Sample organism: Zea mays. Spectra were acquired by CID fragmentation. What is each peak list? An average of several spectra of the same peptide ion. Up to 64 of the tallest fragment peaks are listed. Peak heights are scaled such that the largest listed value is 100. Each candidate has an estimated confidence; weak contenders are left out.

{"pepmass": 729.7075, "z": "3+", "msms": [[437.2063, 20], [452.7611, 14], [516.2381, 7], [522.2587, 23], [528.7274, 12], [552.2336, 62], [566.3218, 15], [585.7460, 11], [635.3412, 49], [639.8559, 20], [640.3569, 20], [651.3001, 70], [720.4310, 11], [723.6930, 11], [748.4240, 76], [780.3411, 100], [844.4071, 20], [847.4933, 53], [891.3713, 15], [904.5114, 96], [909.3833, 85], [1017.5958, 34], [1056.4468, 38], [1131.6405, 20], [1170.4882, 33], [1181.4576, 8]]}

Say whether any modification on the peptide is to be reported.
None to report.

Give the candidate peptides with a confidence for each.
{"AELHALIVGINFEEVDFDR": "99%"}

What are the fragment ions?
y3 437.21, b9²⁺ 452.76, b5 522.26, y8²⁺ 528.73, y4 552.23, b11²⁺ 566.32, y9²⁺ 585.75, b6 635.34, b12²⁺ 639.86, b12²⁺ M+1 640.36, y5 651.30, a7 720.43, precursor-H2O³⁺ 723.69, b7 748.42, y6 780.34, b8 847.49, y7-H2O 891.37, b9 904.51, y7 909.38, b10 1017.60, y8 1056.45, b11 1131.64, y9 1170.49

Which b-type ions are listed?
b5, b6, b7, b8, b9, b10, b11 and b12.

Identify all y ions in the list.
y3, y4, y5, y6, y7, y8 and y9.